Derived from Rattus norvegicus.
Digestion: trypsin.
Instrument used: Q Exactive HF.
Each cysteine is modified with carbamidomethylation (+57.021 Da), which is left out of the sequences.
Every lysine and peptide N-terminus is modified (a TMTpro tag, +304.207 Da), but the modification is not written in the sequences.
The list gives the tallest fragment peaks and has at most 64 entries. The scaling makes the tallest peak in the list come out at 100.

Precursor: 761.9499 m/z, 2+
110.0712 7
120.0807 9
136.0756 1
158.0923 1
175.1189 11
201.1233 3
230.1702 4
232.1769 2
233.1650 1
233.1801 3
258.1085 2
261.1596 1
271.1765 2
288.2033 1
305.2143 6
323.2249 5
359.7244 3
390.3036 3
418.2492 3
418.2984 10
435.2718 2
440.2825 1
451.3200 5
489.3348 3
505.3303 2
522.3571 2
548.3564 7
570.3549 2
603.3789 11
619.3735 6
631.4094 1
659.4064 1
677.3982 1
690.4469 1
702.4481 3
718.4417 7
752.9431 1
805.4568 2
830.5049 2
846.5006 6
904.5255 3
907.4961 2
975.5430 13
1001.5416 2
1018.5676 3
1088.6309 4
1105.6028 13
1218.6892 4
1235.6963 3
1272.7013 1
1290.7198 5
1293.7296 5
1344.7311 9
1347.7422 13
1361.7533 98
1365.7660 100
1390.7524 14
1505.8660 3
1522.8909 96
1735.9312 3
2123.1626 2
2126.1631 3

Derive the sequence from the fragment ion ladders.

The 2+ precursor at m/z 761.9499 corresponds to a neutral mass of 1521.885 Da.

y fragments, read from the C-terminus, starting with one water and one proton (19.018):
y1 175.1189: +156.1011 = R
y2 288.2033: +113.0844 = L/I
y3 435.2718: +147.0685 = F
y4 548.3564: +113.0846 = L/I
y5 677.3982: +129.0418 = E
y6 805.4568: +128.0586 = Q
y7 904.5255: +99.0687 = V
y8 1018.5676: +114.0421 = N
y9 1105.6028: +87.0352 = S
From the final y ion to the full peptide (MH+): 417.29 = L/I with the terminal +304.21

Here is the b series, read from the N-terminus and starting from a proton (1.007):
b1 418.2984: +417.2911 = L/I with the terminal +304.21
b2 505.3303: +87.0319 = S
b3 619.3735: +114.0432 = N
b4 718.4417: +99.0682 = V
b5 846.5006: +128.0589 = Q
b6 975.5430: +129.0424 = E
b7 1088.6309: +113.0879 = L/I
b8 1235.6963: +147.0654 = F
MH+ minus water minus the last b ion: 269.19 = perhaps L/I + R (order unknown)

This spectrum was matched to LSNVQELFLR, which has a computed mass of 1521.884 Da. Note that the steps do not separate L from I.

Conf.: 0.99
Peak labels: y1 175.12, y2 288.20, y3 435.27, y4 548.36, y5 677.40, y6 805.46, y7 904.53, y8 1018.57, y9 1105.60, b1 418.30, b2 505.33, b3 619.37, b4 718.44, b5 846.50, b6 975.54, b7 1088.63, b8 1235.70, y1-NH3 158.09, y2-NH3 271.18, y3-NH3 418.25, y8-NH3 1001.54, a1 390.30, a4 690.45, precursor-H2O 2+ 752.94, precursor 1522.89, imm(F) 120.08, whole tag 305.21